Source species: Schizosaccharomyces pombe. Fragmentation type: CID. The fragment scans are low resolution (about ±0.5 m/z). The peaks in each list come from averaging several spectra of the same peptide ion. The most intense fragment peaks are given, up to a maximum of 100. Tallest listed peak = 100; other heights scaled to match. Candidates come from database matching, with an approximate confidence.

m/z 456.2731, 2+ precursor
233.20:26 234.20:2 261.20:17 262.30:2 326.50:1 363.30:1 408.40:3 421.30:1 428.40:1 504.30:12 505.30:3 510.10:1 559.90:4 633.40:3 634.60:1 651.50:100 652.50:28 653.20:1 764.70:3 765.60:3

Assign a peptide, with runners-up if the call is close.
FIFPFIK (prob. 99%)

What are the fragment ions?
- y5, 651.50
- a2, 233.20
- b2, 261.20
- y4, 504.30
- b3, 408.40
- b6, 765.60
- y6, 764.70
- y5-H2O, 633.40

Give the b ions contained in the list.
b2, b3 and b6.